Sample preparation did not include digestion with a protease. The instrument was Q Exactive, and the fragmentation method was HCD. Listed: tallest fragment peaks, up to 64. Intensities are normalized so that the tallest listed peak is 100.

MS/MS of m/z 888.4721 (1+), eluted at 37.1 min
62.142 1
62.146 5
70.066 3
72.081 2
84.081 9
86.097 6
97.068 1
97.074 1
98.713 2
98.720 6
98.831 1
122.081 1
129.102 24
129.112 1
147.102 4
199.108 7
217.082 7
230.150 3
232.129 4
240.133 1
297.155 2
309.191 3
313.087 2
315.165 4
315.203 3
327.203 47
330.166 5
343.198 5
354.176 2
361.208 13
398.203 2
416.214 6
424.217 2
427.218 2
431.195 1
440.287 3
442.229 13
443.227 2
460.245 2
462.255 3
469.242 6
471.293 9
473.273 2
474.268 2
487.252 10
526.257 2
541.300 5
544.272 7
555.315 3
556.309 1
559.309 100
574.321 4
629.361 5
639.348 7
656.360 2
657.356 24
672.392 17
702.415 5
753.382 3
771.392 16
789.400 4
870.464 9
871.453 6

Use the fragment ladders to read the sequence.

The neutral mass calculated from the precursor m/z 888.4721 and charge 1+ is 887.465 Da.

The y ladder begins at 19.018 (water plus a proton) and is read from the C-terminus:
y? 361.208: +342.190 = possibly R + W (order not shown)
y? 462.255: +101.047 = T
y? 559.309: +97.054 = P
y? 672.392: +113.083 = L/I
Mass difference, last y ion to MH+: 216.08 = possibly C + L/I, or D + T, or E + S (order not shown)

The b ions, taken from the N-terminus, build up from a proton (1.007):
b2 217.082: +216.075 = possibly C + L/I, or D + T, or E + S (order not shown)
b3 330.166: +113.084 = L/I
b4 427.218: +97.052 = P
b6 656.360: +229.142 = possibly K + T (order not shown)
b7 771.392: +115.032 = D
Delta mass, final b ion to full peptide (MH+ minus water): 99.07 = V

Given the precursor mass, the b ion at 656.360 and the y ion at 361.208 break bonds that are 128.09 apart: K

Combined: {216.075}LPTKDV. These steps give only the mass of each gap. Read L as L or I.

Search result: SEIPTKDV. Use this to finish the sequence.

SE accounts for the 216.075 gap (calc. 216.075).
The whole peptide comes to 887.460 Da, against 887.465 measured.

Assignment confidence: very high
Annotated peaks: 559.309 [y5]; 327.203 [int(PTK)]; 672.392 [y6]; 771.392 [b7]; 442.229 [int(PTKD)]; 361.208 [y3]; 84.081 [imm K-NH3]; 870.464 [precursor-H2O]; 199.108 [int(PT)]; 217.082 [b2]; 86.097 [imm L/I]; 541.300 [y5-H2O]; 330.166 [b3]; 343.198 [y3-H2O]; 230.150 [int(TK)]; 440.287 [int(IPTK)]; 753.382 [b7-H2O]; 462.255 [y4]; 309.191 [int(PTK-H2O)]; 70.066 [imm P]; 427.218 [b4]; 656.360 [b6]; 72.081 [imm V]
Likely interfering peptide: GEKTAGINV (1+, m/z 888.48): 232.129 [y2]; 315.165 [b3]; 416.214 [b4]; 473.273 [y5]; 487.252 [b5]; 544.272 [b6]; 574.321 [y6]; 657.356 [b7]; 702.415 [y7]